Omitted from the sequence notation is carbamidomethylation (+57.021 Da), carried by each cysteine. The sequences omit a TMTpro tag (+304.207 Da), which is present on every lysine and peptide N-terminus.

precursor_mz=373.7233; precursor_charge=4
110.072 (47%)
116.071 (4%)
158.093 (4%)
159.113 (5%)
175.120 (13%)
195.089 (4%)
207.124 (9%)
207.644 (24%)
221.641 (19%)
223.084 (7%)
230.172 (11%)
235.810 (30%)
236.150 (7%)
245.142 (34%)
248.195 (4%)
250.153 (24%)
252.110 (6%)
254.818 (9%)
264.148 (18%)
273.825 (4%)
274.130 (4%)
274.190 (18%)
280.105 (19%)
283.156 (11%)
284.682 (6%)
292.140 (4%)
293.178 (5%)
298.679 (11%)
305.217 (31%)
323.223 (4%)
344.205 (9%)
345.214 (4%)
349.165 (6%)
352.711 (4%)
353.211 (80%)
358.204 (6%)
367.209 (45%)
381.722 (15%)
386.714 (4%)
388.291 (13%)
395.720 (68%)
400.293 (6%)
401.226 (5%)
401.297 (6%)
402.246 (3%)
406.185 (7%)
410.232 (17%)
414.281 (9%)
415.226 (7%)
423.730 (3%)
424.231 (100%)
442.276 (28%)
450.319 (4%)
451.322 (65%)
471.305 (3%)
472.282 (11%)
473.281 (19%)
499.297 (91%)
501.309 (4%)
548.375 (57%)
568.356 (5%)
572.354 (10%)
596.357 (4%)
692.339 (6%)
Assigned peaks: b(6)^2 = 424.23; b(2) = 499.30; b(5)^2 = 395.72; y(1) = 451.32; y(2) = 548.38; H immonium = 110.07; b(4)^2 = 367.21; b(4)^3 = 245.14; tag ion = 305.22; b(1) = 442.28; b(2)^2 = 250.15; b(1)^2 = 221.64; b(5)^3 = 264.15; b(3)^2 = 298.68; b(6)^3 = 283.16; a(1) = 414.28; b(6)-18^2 = 415.23; int(GPHG) = 349.17; b(4)-18^2 = 358.20; int(HGG) = 252.11; a(3) = 568.36; int(GPH) = 292.14; b(5)-18^2 = 386.71; int(HG) = 195.09; a(2) = 471.31
Plausible peptides:
#1 HGPHGGPPK (prob. 99%)
Modifications: only the fixed ones
Monoisotopic mass: 1490.8603 Da
Explained intensity: 63%
From protein: IQ motif and SEC7 domain-containing protein 1 (Iqsec1, Q8R0S2)
Position in protein: 418-426
Observed mass: 1490.864 Da
Residues whose order the peaks leave open: none

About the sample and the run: Origin (species): Mus musculus. Chronic restraint stress was used to model depression in mice, and proteins of the medial prefrontal cortex were compared between stressed and control mice by TMT-labelled quantitative proteomics. Differential proteins were analysed for functional enrichment, pointing to synaptic function, autophagy and Wnt2b/beta-catenin signalling. Conditions of this sample: material: medial prefrontal cortex. The protease here was trypsin. The experiment used Orbitrap Fusion Lumos as its mass spectrometer.